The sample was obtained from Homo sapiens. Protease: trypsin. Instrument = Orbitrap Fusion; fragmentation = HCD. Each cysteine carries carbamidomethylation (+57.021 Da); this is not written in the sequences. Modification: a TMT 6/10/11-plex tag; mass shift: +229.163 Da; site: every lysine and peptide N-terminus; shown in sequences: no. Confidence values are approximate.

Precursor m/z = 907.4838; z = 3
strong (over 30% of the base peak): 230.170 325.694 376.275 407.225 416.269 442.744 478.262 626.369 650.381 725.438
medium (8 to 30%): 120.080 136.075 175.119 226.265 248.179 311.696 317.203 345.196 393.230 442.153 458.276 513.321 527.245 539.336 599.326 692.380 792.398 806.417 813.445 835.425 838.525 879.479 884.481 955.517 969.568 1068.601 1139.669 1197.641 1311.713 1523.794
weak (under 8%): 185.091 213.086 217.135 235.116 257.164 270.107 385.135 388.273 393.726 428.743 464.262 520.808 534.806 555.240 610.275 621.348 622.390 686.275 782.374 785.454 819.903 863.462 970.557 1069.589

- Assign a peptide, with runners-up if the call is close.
  SVPHYAAIEPDGN(deam)GLMIVSYK
Est. probability: 98%
Runners-up: none in contention

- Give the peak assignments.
  136.075 → Imm-Y
185.091 → int PD-CO
213.086 → int PD
230.170 → whole tag
235.116 → int PH
270.107 → int PDG
317.203 → b1
325.694 → b4^2
376.275 → y1
385.135 → int PDGN(deam)
388.273 → a2
407.225 → b5^2
416.269 → b2
442.153 → int PDGN(deam)G
442.744 → b6^2
478.262 → b7^2
513.321 → b3
534.806 → b8^2
539.336 → y2
555.240 → int PDGN(deam)GL
599.326 → b9^2
622.390 → a4
626.369 → y3
650.381 → b4
725.438 → y4
785.454 → a5
813.445 → b5
819.903 → b14^2
838.525 → y5
884.481 → b6
955.517 → b7
969.568 → y6
1068.601 → b8
1139.669 → y8
1197.641 → b9
1311.713 → y10
1523.794 → y12

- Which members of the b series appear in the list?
  b1, b2, b3, b4, b5, b6, b7, b8, b9 and b14.